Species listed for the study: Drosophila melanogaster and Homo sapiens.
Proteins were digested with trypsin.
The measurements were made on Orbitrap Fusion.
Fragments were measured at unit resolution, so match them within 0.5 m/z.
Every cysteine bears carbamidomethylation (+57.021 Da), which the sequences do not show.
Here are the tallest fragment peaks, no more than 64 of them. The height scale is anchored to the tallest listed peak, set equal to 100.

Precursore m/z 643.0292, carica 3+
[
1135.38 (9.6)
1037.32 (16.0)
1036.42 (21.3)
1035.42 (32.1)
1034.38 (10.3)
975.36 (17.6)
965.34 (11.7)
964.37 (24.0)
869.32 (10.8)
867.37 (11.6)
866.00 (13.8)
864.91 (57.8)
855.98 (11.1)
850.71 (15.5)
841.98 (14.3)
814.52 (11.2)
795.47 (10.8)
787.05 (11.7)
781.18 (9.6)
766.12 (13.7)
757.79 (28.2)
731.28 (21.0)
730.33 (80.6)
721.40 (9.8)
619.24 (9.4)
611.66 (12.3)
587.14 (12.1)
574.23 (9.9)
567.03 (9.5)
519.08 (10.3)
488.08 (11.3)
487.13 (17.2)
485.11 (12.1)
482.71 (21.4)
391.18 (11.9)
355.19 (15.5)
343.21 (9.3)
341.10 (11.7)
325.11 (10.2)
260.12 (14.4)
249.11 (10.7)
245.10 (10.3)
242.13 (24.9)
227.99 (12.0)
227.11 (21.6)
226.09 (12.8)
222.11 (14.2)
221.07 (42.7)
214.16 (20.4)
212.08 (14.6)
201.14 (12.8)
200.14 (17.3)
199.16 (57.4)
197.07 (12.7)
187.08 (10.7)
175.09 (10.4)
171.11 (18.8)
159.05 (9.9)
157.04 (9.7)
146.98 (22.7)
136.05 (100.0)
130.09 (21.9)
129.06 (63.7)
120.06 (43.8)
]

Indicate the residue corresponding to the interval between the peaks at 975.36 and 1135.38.
Between the peaks lies a gap of 160.02, matching cysteine (C) with carbamidomethylation, for which the residue mass is 160.03.

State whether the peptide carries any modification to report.
The answer is no.

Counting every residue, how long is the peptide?
Its length is 16 residues.

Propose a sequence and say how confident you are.
LIQIPNICPFKDDILK
Estimated confidence: 0.99

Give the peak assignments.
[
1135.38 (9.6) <y(9)>
1037.32 (16.0) <?>
1036.42 (21.3) <?>
1035.42 (32.1) <?>
1034.38 (10.3) <?>
975.36 (17.6) <y(8)>
965.34 (11.7) <?>
964.37 (24.0) <?>
869.32 (10.8) <?>
867.37 (11.6) <?>
866.00 (13.8) <?>
864.91 (57.8) <?>
855.98 (11.1) <?>
850.71 (15.5) <?>
841.98 (14.3) <?>
814.52 (11.2) <?>
795.47 (10.8) <?>
787.05 (11.7) <y(13)^2+>
781.18 (9.6) <?>
766.12 (13.7) <?>
757.79 (28.2) <?>
731.28 (21.0) <y(6)>
730.33 (80.6) <y(12)^2+>
721.40 (9.8) <?>
619.24 (9.4) <?>
611.66 (12.3) <?>
587.14 (12.1) <?>
574.23 (9.9) <?>
567.03 (9.5) <?>
519.08 (10.3) <?>
488.08 (11.3) <?>
487.13 (17.2) <?>
485.11 (12.1) <?>
482.71 (21.4) <?>
391.18 (11.9) <?>
355.19 (15.5) <b(3) or y(3)-H2O>
343.21 (9.3) <?>
341.10 (11.7) <?>
325.11 (10.2) <?>
260.12 (14.4) <y(2)>
249.11 (10.7) <?>
245.10 (10.3) <?>
242.13 (24.9) <?>
227.99 (12.0) <?>
227.11 (21.6) <b(2)>
226.09 (12.8) <?>
222.11 (14.2) <?>
221.07 (42.7) <?>
214.16 (20.4) <?>
212.08 (14.6) <?>
201.14 (12.8) <?>
200.14 (17.3) <?>
199.16 (57.4) <a(2)>
197.07 (12.7) <?>
187.08 (10.7) <y(3)^2+>
175.09 (10.4) <?>
171.11 (18.8) <?>
159.05 (9.9) <?>
157.04 (9.7) <?>
146.98 (22.7) <y(1)>
136.05 (100.0) <?>
130.09 (21.9) <?>
129.06 (63.7) <y(1)-H2O>
120.06 (43.8) <imm. F>
]